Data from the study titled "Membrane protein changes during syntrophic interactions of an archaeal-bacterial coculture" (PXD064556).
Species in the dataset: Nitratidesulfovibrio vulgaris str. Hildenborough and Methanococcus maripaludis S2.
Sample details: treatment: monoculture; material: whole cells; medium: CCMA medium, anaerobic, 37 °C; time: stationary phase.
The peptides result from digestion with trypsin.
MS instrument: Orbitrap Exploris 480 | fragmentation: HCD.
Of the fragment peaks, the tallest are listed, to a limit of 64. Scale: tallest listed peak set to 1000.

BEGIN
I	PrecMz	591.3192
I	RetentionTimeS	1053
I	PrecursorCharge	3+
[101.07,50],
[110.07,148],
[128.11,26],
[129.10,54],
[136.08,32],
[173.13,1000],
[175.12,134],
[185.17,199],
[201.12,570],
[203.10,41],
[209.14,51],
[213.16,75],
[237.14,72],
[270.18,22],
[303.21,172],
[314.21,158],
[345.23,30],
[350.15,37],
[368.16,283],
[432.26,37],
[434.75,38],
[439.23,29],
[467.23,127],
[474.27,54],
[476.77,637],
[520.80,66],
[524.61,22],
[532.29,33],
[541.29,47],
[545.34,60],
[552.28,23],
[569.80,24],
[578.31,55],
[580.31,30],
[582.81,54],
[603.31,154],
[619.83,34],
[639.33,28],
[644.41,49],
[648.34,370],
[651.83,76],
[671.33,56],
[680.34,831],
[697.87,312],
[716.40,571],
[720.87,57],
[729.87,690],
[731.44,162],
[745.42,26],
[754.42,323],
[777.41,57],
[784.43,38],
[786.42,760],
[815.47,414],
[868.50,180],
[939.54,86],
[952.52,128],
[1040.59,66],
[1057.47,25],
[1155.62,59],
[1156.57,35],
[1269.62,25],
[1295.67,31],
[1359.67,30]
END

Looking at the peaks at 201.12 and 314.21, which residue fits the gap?
The gap amounts to 113.09; the matching residue is leucine or isoleucine (L/I) at residue mass 113.08.

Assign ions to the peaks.
175.12 = y1; 303.21 = y2; 432.26 = y3; 545.34 = y4; 644.41 = y5; 731.44 = y6; 868.50 = y7; 434.75 = y7(2+); 939.54 = y8; 1040.59 = y9; 520.80 = y9(2+); 1155.62 = y10; 578.31 = y10(2+); 651.83 = y11(2+); 1359.67 = y12; 680.34 = y12(2+); 729.87 = y13(2+); 786.42 = y14(2+); 524.61 = y14(3+); 201.12 = b2; 314.21 = b3; 569.80 = y10-NH3(2+); 619.83 = y11-CH4SO(2+); 1295.67 = y12-CH4SO; 648.34 = y12-CH4SO(2+); 671.33 = y12-H2O(2+); 697.87 = y13-CH4SO(2+); 720.87 = y13-H2O(2+); 754.42 = y14-CH4SO(2+); 777.41 = y14-H2O(2+); 173.13 = a2; 185.17 = int VI-CO; 213.16 = int VI; 270.18 = int IVG; 110.07 = imm(H)

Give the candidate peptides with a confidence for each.
TVIVGM[Oxidation]DTAHSVLEKR
ID confidence: 0.99